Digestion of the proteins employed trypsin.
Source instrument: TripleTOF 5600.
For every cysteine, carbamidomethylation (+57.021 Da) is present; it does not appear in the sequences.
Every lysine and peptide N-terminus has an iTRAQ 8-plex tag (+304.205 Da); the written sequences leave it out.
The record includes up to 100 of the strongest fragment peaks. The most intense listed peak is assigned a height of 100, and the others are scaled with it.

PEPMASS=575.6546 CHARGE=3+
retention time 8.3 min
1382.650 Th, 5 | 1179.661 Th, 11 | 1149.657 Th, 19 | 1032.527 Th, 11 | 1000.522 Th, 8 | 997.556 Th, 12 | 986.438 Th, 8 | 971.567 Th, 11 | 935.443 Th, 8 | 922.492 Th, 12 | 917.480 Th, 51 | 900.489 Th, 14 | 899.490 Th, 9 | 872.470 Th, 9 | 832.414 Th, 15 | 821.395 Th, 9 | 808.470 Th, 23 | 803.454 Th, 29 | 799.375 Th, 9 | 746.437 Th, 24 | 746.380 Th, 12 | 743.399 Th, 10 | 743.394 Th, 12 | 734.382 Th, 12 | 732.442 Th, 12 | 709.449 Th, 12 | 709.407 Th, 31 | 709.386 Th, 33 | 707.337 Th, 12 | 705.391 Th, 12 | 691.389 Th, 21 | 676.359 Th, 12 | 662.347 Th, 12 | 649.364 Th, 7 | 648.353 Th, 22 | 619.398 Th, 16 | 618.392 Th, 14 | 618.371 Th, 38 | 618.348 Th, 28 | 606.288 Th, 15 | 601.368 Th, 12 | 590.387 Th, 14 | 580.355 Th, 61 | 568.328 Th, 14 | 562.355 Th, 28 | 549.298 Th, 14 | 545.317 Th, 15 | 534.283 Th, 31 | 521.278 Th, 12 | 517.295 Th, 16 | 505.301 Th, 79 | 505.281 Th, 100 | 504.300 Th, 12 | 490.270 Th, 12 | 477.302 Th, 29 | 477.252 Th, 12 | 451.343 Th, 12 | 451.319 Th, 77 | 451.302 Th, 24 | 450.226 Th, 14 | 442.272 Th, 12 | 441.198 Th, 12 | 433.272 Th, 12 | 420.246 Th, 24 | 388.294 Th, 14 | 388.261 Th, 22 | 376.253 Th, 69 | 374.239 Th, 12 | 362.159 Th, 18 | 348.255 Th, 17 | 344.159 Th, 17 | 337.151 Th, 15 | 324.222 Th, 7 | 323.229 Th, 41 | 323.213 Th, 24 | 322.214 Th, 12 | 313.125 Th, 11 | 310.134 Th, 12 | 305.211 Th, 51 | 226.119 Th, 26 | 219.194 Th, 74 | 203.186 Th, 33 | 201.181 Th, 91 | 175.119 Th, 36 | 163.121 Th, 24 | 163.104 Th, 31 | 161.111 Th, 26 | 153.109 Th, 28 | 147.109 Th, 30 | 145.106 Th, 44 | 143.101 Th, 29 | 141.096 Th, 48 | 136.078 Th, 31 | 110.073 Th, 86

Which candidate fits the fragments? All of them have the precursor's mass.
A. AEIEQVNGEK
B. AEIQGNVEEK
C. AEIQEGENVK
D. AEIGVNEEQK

Answer: B

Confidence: confident
Fragment ions: whole tag = 305.211, a(1) = 348.255, b(1) = 376.253, y(1) = 451.319, a(2) = 477.302, y(6)^2+ = 490.270, b(2) = 505.301, y(2)-H2O = 562.355, y(2) = 580.355, a(3) = 590.387, b(3) = 618.371, y(3)-H2O = 691.389, y(3) = 709.407, b(4) = 746.437, b(5) = 803.454, y(4) = 808.470, b(6)-H2O = 899.490, b(6)-NH3 = 900.489